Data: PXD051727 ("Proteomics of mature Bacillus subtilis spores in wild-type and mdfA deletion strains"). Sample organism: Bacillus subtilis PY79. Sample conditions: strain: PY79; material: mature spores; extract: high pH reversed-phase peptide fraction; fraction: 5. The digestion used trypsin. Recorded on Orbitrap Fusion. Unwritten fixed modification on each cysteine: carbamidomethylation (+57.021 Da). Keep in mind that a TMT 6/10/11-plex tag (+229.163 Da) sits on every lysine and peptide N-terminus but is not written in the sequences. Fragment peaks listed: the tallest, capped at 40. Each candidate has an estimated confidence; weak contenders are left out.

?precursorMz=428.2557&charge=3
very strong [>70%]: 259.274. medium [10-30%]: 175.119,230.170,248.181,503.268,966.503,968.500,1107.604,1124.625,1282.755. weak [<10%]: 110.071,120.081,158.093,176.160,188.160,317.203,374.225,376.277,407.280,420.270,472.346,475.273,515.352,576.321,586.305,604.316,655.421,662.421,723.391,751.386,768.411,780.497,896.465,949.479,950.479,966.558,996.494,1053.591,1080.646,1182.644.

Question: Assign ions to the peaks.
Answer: 175.119 -> y1 +R | 780.497 -> y4 +TFK | 966.558 -> y6 +GE | 317.203 -> b1 +S | 374.225 -> b2 +G | 503.268 -> b3 +E | 604.316 -> b4 +T | 751.386 -> b5 +F | 158.093 -> y1-NH3 | 515.352 -> y2-NH3 | 662.421 -> y3-NH3 | 586.305 -> b4-H2O | 475.273 -> a3 | 576.321 -> a4 | 723.391 -> a5 | 1282.755 -> p | 120.081 -> imm F | 230.170 -> intact tag

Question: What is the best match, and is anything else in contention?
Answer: SGETFKR (prob. 0.99)